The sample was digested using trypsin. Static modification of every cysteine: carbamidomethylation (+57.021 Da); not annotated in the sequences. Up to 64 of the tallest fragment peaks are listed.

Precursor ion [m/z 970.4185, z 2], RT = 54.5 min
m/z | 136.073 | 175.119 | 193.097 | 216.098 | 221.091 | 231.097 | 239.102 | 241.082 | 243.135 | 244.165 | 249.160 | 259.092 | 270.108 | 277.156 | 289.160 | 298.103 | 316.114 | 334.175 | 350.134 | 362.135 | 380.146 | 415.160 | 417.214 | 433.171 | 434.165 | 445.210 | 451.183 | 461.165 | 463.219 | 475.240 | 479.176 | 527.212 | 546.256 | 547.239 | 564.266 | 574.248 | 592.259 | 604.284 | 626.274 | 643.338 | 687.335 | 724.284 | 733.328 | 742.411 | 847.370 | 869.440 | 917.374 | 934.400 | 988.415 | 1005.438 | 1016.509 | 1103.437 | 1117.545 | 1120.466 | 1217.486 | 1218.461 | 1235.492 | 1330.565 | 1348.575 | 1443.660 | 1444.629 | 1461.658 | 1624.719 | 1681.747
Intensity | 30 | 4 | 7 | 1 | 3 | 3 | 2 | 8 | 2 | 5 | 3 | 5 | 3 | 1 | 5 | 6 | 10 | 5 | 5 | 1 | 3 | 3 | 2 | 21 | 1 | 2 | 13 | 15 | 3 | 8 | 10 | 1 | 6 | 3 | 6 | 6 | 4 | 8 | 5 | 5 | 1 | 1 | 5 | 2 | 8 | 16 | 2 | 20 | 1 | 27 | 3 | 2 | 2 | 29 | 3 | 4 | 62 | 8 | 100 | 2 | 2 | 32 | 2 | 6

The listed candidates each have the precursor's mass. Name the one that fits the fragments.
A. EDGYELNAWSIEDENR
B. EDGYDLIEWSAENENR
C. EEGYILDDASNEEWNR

C: EEGYILDDASNEEWNR. Compare the matched b and y ions: 2 for A, 3 for B and 18 for C.

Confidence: confident
Peak annotations: 1348.575 = y11 | 1235.492 = y10 | 1461.658 = y12 | 136.073 = imm(Y) | 1120.466 = y9 | 1005.438 = y8 | 934.400 = y7 | 461.165 = b4-H2O | 451.183 = a4 | 316.114 = b3 | 479.176 = b4 | 604.284 = y4 | 475.240 = y3 | 1330.565 = y11-H2O | 847.370 = y6 | 241.082 = b2-H2O | 193.097 = internal GY-CO | 574.248 = b5-H2O | 298.103 = b3-H2O | 564.266 = a5 | 1681.747 = y14 | 733.328 = y5 | 259.092 = b2 | 289.160 = y2 | 350.134 = internal EGY | 334.175 = internal GYI | 175.119 = y1 | 1218.461 = y10-NH3 | 592.259 = b5 | 1217.486 = y10-H2O | 221.091 = internal GY | 231.097 = a2 | 463.219 = internal EGYI | 249.160 = internal YI-CO | 1624.719 = y13 | 1443.660 = y12-H2O | 1103.437 = y9-NH3 | 1444.629 = y12-NH3 | 277.156 = internal YI | 687.335 = b6-H2O | 988.415 = b9-H2O